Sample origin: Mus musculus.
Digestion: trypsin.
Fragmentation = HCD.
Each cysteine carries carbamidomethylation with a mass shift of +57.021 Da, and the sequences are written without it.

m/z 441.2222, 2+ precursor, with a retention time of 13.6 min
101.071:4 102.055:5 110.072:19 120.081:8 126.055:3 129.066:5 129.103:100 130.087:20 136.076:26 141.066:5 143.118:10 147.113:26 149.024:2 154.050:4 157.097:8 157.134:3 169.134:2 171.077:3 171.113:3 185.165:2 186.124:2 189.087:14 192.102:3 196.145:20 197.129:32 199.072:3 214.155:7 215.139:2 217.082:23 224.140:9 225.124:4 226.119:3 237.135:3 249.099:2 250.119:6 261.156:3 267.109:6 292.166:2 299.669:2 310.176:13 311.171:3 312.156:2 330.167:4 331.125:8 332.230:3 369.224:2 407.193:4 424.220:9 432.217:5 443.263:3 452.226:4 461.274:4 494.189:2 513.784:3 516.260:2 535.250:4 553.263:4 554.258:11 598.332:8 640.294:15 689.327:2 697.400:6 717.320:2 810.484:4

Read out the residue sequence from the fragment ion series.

Taking the precursor at m/z 441.2222 with its charge of 2+, we get a neutral mass of 880.430 Da.

y ladder, starting at 19.018 for water plus a proton, read from the C-terminus:
y1 147.113: +128.095 = K
y2 310.176: +163.063 = Y
y3 424.220: +114.044 = N
y4 553.263: +129.043 = E
y5 640.294: +87.031 = S
Step from the final y ion to the whole peptide (MH+): 241.14 = possibly L/I + Q

So far the sequence reads [gap 241.14]SENYK, with masses in place of the unread parts.

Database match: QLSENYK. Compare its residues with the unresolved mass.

241.14 Da is QL, whose residues add up to 241.143.
Total: 880.429 Da calculated, 880.430 Da from the precursor.

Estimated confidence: firm, 99%
What each peak is: y1-H2O+ = 129.10, imm Y = 136.08, y1+ = 147.11, y1-NH3+ = 130.09, y5+ = 640.29, y2+ = 310.18, b5-H2O+ = 554.26, y3+ = 424.22, b2-H2O+ = 224.14, internal SEN = 331.13, a2+ = 214.16, imm E = 102.06, precursor-H2O++ = 432.22, y4+ = 553.26, y4-H2O+ = 535.25, internal LSE = 330.17, b2-NH3+ = 225.12, y3-NH3+ = 407.19, a1+ = 101.07, b3-H2O+ = 311.17, internal SENY = 494.19, b3-NH3+ = 312.16, b6-H2O+ = 717.32, y2-H2O+ = 292.17